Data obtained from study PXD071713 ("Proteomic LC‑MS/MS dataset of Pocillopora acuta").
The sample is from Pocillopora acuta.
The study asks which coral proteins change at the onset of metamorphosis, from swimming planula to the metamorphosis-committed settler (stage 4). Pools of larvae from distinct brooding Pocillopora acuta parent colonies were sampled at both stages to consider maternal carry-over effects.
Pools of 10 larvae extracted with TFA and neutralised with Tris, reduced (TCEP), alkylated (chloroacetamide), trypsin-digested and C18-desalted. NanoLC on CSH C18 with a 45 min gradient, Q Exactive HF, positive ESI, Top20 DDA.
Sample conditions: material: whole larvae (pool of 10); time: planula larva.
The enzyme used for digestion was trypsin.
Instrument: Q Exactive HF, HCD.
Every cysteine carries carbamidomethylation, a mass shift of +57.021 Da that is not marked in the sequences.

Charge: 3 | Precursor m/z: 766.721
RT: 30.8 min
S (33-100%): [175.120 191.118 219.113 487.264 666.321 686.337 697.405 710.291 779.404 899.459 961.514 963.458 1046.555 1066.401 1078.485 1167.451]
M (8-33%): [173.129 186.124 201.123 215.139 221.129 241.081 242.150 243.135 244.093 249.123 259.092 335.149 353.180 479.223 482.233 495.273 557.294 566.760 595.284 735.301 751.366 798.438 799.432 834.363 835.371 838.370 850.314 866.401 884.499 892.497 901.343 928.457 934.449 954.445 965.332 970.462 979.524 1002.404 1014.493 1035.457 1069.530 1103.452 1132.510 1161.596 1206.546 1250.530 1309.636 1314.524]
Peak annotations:
- y1, 175.120
- y8, 866.401
- y9, 963.458
- y9^2+, 482.233
- y10, 1078.485
- y11, 1206.546
- b6, 595.284
- b7, 666.321
- b8, 779.404
- b9, 892.497
- b10, 979.524
- y9-64, 899.459
- y10-64, 1014.493
- y14-18^2+, 751.366
- b10-18, 961.514
- internal AAV, 242.150
Candidates, best first:
1. AHVTGEALLSLQDPSTDM(ox)AAVR [90%]
Modifications: oxidation on M18; Monoisotopic mass: 2297.1322 Da; Matched intensity: 31%; Bond coverage: 10 of 21; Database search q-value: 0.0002; Residues whose order the peaks leave open: A1-E6, S15-V21
Probable second peptide in the scan: FAFTTDDYDM(ox)YK [z=2] - b2 219.113, y5 735.301, y8 1066.401, y9 1167.451, y10 1314.524